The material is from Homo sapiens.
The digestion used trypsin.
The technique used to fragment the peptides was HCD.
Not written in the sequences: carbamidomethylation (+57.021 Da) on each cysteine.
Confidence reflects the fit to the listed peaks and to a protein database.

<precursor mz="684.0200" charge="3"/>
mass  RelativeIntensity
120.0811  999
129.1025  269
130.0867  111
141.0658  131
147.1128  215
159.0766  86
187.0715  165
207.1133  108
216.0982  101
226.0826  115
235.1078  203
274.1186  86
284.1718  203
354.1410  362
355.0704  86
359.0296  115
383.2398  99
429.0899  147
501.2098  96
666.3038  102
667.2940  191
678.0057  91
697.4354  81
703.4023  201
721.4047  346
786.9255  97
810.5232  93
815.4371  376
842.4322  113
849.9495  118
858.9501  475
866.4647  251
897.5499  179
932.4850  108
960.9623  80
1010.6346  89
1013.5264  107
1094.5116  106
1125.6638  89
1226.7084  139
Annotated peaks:
Imm-F	120.0811
y1-H2O	129.1025
y1-NH3	130.0867
y1	147.1128
a2	159.0766
b2	187.0715
internal-FS-CO	207.1133
internal-SQ	216.0982
internal-FS	235.1078
y2	284.1718
y3	383.2398
precursor-H2O^3	678.0057
y6	697.4354
y13^2	721.4047
y14^2	786.9255
y7	810.5232
y15^2	815.4371
y16-H2O^2	849.9495
y16^2	858.9501
y8	897.5499
y17^2	932.4850
y9	1010.6346
y10	1125.6638
y11	1226.7084
Candidate peptides: {"ADFSGMSQTDLSLSKVVHK": "90%"}
Mods: none; Formula: C88H144N24O30S; Mass error: +8.8 ppm; Explained intensity: 68%; From protein: Serpin B6 (SERPINB6, P35237); Protein positions: 300-318; Neutral mass: 2049.038 Da; Order not fixed by the main ion series: A1-D2, S7-Q8, S14-V16